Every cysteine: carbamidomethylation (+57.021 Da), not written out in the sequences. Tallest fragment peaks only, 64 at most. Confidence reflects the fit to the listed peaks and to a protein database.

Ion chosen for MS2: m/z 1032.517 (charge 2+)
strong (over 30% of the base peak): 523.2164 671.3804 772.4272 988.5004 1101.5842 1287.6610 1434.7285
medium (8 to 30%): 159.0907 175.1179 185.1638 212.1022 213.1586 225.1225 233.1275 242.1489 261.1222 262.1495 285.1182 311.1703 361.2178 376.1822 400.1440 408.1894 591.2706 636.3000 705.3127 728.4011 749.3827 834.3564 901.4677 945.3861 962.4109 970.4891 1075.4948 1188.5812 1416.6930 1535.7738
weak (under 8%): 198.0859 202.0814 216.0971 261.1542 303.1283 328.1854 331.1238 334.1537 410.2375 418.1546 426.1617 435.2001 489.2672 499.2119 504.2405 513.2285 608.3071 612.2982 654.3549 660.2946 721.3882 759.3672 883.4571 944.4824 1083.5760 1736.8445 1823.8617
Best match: VLDSNTFWLSETPNVVSR
Confidence: high, 99%
Modifications: none
Chemical formula: C92H142N24O30
Intensity explained: 66%
Bond coverage: 13 of 17
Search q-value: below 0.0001
Order not fixed by the main ion series: V1-L2, S4-N5, P13-V15
Fragment matches: 988.5004 -> y9+, 1287.6610 -> y11+, 1101.5842 -> y10+, 671.3804 -> y6+, 772.4272 -> y7+, 1434.7285 -> y12+, 901.4677 -> y8+, 1535.7738 -> y13+, 361.2178 -> y3+, 262.1495 -> y2+, 185.1638 -> a2+, 311.1703 -> internal PNV, 213.1586 -> b2+, 175.1179 -> y1+, 212.1022 -> internal PN, 159.0907 -> imm(W), 285.1182 -> internal SNT-H2O, 970.4891 -> y9-H2O+, 216.0971 -> internal NT, 410.2375 -> internal PNVV, 1083.5760 -> y10-H2O+, 654.3549 -> y6-NH3+, 303.1283 -> internal SNT, 612.2982 -> b6-H2O+, 328.1854 -> b3+, 198.0859 -> internal NT-H2O, 418.1546 -> internal DSNT, 883.4571 -> y8-H2O+, 334.1537 -> internal FW, 202.0814 -> internal SN, 759.3672 -> b7-H2O+, 1736.8445 -> y15+, 435.2001 -> internal TFW

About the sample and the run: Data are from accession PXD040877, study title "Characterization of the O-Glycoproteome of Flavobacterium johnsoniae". The sample comes from Flavobacterium johnsoniae UW101. Experimental condition: strain: UW101; material: soluble fraction; extract: SDS-PAGE gel bands, trypsin digest. Enzyme: trypsin. Mass spectrometer: Orbitrap Fusion Lumos.